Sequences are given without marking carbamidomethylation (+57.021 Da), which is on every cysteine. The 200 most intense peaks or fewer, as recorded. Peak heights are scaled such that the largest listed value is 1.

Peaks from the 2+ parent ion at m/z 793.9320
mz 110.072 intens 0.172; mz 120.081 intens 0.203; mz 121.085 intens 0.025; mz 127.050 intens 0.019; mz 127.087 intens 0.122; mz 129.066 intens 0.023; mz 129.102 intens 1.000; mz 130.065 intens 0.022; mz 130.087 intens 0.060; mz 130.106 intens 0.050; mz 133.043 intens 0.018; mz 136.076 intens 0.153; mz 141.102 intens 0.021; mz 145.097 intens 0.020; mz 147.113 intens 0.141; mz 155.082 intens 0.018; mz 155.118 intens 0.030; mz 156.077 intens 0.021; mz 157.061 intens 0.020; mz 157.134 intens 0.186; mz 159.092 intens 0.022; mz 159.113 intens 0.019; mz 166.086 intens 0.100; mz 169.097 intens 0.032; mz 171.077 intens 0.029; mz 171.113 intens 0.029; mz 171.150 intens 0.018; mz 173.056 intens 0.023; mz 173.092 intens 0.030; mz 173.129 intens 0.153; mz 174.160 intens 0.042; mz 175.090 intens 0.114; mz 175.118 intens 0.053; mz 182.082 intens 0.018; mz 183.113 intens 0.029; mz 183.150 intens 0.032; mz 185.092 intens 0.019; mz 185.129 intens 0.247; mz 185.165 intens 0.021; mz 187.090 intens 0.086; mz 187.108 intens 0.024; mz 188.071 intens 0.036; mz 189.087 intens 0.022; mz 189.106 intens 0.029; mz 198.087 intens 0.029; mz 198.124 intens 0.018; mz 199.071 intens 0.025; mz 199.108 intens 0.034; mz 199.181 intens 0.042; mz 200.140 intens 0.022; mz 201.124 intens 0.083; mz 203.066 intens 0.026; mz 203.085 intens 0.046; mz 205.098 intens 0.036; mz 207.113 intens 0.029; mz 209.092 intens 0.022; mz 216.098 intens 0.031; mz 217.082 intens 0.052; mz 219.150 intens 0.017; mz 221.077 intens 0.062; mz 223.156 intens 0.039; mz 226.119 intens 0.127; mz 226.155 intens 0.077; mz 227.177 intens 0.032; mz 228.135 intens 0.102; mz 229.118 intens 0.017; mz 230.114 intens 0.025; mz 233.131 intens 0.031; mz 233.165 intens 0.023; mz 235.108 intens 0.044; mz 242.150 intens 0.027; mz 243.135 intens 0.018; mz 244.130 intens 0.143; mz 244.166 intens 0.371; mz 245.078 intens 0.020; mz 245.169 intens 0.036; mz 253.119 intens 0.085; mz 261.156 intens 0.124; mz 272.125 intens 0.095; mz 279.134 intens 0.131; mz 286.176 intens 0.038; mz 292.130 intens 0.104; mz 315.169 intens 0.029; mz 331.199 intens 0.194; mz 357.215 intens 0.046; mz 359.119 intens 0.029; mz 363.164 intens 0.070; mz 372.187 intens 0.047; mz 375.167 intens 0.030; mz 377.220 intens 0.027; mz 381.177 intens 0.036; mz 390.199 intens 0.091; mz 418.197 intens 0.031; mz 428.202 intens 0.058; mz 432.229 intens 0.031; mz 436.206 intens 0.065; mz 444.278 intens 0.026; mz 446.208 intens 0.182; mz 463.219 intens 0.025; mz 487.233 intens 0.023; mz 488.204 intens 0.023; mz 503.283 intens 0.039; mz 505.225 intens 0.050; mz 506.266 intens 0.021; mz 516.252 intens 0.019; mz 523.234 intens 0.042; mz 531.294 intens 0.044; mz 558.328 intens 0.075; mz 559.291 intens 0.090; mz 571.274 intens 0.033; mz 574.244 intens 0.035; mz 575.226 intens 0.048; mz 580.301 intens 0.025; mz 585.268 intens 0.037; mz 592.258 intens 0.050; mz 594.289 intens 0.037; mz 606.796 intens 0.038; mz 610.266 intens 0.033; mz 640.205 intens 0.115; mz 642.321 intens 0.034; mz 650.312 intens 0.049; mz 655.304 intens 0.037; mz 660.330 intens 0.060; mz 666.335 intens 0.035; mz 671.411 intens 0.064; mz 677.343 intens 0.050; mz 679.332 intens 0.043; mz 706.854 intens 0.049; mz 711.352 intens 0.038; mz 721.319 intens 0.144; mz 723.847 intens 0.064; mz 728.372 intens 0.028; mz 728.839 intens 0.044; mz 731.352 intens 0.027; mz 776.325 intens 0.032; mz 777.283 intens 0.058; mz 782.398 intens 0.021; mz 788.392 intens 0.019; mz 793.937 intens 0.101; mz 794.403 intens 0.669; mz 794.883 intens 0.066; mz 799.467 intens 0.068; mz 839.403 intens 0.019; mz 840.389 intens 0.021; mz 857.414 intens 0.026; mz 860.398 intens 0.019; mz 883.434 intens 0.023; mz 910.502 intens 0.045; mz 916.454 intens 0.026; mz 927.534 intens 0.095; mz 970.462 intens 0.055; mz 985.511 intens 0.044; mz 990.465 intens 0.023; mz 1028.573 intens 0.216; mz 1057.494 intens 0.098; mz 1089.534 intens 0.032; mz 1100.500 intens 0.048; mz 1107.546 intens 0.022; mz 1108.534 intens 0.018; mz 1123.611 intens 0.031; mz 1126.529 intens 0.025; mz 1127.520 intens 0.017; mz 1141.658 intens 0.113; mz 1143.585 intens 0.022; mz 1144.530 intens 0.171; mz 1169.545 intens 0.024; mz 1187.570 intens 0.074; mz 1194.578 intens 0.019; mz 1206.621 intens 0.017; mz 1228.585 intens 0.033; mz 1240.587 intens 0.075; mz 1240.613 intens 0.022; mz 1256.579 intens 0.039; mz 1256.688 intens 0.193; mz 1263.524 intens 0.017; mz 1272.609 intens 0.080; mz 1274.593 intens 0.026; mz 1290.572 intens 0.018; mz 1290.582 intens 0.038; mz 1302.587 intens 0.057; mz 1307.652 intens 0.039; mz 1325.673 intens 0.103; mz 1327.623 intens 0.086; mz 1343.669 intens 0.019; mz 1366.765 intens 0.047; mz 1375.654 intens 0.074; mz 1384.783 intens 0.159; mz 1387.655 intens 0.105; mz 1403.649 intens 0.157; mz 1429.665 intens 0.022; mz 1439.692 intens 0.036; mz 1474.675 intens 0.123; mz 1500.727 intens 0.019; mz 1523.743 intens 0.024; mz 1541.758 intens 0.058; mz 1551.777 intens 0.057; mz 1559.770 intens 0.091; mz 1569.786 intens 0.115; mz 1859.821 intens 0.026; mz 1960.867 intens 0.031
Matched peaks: 129.102 = y(1)-H2O, 130.087 = y(1)-NH3, 130.106 = y(1)-H2O iso1, 147.113 = y(1), 175.090 = a(2), 203.085 = b(2), 226.155 = y(2)-H2O, 244.166 = y(2), 245.169 = y(2) iso1, 315.169 = internal NLS, 331.199 = y(3), 357.215 = internal KDL, 428.202 = b(4)-H2O, 444.278 = y(4), 446.208 = b(4), 506.266 = b(9)-H2O²⁺, 531.294 = a(5), 558.328 = y(5), 559.291 = b(5), 671.411 = y(6), 788.392 = b(7), 793.937 = parent²⁺, 799.467 = y(7), 910.502 = y(8)-NH3, 916.454 = b(8), 927.534 = y(8), 1028.573 = y(9), 1141.658 = y(10), 1143.585 = b(10), 1366.765 = y(12)-H2O, 1384.783 = y(12)
Assignment: AMKDLTQQINLSPK
Probability: 99%
Close rivals: none close
PTMs: none
Molecular formula: C68H119N19O22S
Calculated mass: 1585.8498 Da
Mass error: -0.2 ppm
Share of listed intensity explained: 28%
Bond coverage: 11 of 13
From protein: Piwi-like protein 2 (Piwil2, Q8CDG1)
Residues: 511-524

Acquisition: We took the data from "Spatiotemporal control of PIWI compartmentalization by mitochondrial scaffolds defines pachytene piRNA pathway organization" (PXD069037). Organism(s): Mus musculus. Testis lysates immunoprecipitated with anti-ASZ1 or rabbit IgG on Protein A agarose; SDS elution, SP3 trypsin digestion; C18 PepMap 35-min gradient; Q Exactive HF-X, top-10 HCD DDA. Sample conditions: material: testis; genotype: wild type; time: adult; extract: immunoprecipitate. The peptides result from digestion with trypsin. Charge deconvolution was applied to those fragments whose charge was readable.